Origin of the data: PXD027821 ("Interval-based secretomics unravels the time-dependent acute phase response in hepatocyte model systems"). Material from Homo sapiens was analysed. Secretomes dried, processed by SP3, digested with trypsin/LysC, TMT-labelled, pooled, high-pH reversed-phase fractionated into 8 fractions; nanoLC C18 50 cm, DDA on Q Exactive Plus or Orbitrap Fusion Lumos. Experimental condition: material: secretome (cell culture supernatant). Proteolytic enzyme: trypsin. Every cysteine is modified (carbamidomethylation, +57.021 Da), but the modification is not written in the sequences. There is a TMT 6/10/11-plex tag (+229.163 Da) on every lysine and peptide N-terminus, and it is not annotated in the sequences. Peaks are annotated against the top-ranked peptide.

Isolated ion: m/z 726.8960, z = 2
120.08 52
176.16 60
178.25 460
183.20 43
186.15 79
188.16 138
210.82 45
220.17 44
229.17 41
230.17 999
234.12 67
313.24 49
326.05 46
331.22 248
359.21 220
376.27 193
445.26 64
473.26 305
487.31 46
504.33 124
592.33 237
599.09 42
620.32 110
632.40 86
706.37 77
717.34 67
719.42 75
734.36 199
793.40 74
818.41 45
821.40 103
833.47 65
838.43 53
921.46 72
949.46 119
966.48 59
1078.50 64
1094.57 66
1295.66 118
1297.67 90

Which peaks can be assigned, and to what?
tag ion = 230.17 | b2 = 473.26 | a1 = 331.22 | a3 = 592.33 | b1 = 359.21 | b4 = 734.36 | y1 = 376.27 | y2 = 504.33 | b6 = 949.46 | b3 = 620.32 | b5 = 821.40 | y3 = 632.40 | a4 = 706.37 | y4 = 719.42 | a5 = 793.40 | a6 = 921.46 | b4-NH3 = 717.34 | y7 = 1094.57 | y5 = 833.47 | a2 = 445.26 | imm. F = 120.08 | y2-NH3 = 487.31

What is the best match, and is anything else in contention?
ENFNSQQK, 0.99